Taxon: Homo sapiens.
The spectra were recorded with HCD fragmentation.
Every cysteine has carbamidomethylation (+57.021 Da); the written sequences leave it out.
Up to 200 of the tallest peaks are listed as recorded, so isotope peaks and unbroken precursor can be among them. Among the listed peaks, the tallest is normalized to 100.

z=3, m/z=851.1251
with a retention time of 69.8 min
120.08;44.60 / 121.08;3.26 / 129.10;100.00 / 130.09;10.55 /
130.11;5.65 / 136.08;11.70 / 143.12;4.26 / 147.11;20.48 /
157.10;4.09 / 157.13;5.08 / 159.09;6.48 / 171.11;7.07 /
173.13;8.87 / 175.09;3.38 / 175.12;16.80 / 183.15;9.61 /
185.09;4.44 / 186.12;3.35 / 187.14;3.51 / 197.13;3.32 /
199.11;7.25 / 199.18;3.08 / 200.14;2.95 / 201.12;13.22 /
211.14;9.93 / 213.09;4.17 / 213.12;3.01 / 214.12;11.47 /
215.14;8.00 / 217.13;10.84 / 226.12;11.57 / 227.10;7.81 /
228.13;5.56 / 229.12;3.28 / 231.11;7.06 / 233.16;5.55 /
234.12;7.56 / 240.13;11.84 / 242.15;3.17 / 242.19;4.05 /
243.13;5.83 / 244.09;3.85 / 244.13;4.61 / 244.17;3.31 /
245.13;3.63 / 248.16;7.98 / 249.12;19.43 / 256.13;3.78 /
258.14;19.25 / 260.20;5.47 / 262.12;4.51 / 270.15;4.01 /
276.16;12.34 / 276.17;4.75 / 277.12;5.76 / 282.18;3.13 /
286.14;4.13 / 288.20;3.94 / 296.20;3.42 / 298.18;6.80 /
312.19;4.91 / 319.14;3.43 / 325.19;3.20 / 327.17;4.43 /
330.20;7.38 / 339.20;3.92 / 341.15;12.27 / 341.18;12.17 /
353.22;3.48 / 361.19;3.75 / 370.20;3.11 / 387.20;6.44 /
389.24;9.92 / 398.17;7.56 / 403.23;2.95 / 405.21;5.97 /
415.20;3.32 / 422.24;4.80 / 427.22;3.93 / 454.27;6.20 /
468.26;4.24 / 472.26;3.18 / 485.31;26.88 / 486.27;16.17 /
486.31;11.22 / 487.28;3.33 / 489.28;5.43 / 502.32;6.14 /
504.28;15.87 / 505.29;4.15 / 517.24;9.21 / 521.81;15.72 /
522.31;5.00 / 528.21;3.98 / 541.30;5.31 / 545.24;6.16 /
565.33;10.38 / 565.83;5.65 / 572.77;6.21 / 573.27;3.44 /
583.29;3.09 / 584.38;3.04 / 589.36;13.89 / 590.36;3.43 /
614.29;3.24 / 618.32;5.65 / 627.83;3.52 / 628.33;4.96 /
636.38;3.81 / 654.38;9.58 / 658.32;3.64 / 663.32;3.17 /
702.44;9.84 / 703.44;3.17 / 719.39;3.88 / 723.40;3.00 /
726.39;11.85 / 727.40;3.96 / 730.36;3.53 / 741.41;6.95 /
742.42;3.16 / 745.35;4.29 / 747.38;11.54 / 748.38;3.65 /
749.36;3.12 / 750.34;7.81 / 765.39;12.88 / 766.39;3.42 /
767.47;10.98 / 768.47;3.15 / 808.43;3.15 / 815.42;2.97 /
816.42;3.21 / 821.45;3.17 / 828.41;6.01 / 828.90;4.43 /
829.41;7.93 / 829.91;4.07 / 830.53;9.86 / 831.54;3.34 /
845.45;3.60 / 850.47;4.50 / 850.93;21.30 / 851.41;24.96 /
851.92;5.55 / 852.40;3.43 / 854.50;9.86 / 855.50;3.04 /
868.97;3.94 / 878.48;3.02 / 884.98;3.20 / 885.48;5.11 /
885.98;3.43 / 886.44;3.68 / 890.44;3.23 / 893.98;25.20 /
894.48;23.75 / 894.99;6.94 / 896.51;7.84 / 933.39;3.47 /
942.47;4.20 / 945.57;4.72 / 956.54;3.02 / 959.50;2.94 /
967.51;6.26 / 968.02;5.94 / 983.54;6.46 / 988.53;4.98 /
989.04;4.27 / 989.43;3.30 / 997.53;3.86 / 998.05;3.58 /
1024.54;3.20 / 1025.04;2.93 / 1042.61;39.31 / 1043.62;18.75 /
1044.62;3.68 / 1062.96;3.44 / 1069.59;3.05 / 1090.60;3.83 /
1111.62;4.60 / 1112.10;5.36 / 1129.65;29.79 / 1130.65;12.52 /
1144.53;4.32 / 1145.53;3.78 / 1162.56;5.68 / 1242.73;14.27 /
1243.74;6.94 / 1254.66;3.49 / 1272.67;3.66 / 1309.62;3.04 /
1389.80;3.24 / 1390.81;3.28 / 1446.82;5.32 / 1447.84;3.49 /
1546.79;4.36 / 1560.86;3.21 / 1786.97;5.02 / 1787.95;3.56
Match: EFKVNFPENGFLSPDKLSLLEK (very strong)
Formula: C119H183N27O35
Share of listed intensity explained: 60%
Bonds covered: 19 of 21
Protein match: DnaJ homolog subfamily A member 1 (DNAJA1, P31689)
Organism: Homo sapiens
Order taken from the database: E1-F2, P7-E8
Matched peaks:
  147.11 y1 +K
  276.16 y2 +E
  389.24 y3 +L
  502.32 y4 +L
  589.36 y5 +S
  702.44 y6 +L
  830.53 y7 +K
  945.57 y8 +D
  1042.61 y9 +P
  521.81 y9^2+
  1129.65 y10 +S
  565.33 y10^2+
  1242.73 y11 +L
  1389.80 y12 +F
  1446.82 y13 +G
  1560.86 y14 +N
  1786.97 y16 +PE
  893.98 y16^2+
  967.51 y17^2+ +F
  1024.54 y18^2+ +N
  277.12 b2 +EF
  405.21 b3 +K
  504.28 b4 +V
  618.32 b5 +N
  765.39 b6 +F
  1162.56 b10
  1309.62 b11 +F
  129.10 y1-H2O
  130.09 y1-NH3
  258.14 y2-H2O
  884.98 y16-H2O^2+
  885.48 y16-NH3^2+
  387.20 b3-H2O
  486.27 b4-H2O
  244.13 b4-NH3^2+
  747.38 b6-H2O
  1144.53 b10-H2O
  572.77 b10-H2O^2+
  249.12 a2
  157.10 internal SP-CO
  173.13 internal LS-CO
  185.09 internal SP
  186.12 internal VN-CO
  199.11 internal PE-CO
  201.12 internal LS
  213.09 internal PD
  214.12 internal VN
  215.14 internal LE-CO
  217.13 internal FP-CO
  227.10 internal PE
  234.12 internal NF-CO
  242.19 internal KL
  243.13 internal LE
  244.09 internal EN
  245.13 internal FP
  262.12 internal NF
  276.17 internal FK
  298.18 internal LSP
  319.14 internal NGF
  341.15 internal PEN
  341.18 internal PDK
  361.19 internal VNF
  398.17 internal PENG
  454.27 internal PDKL
  489.28 internal FKVN
  541.30 internal PDKLS
  545.24 internal PENGF
  654.38 internal PDKLSL
  658.32 internal PENGFL
  120.08 F immonium
  121.08 F immonium M+1
  130.11 y1-H2O M+1
  487.28 b4-H2O M+1
  505.29 b4 M+1
  522.31 y9^2+ M+1
  565.83 y10^2+ M+1
  573.27 b10-H2O^2+ M+1
  590.36 y5 M+1
  703.44 y6 M+1
  766.39 b6 M+1
  831.54 y7 M+1
  885.98 y16-NH3^2+ M+1
  894.48 y16^2+ M+1
  894.99 y16^2+ M+2
  968.02 y17^2+ M+1
  1025.04 y18^2+ M+1
  1043.62 y9 M+1
  1044.62 y9 M+2
  1130.65 y10 M+1
  1145.53 b10-H2O M+1
  1243.74 y11 M+1
  1390.81 y12 M+1
  1447.84 y13 M+1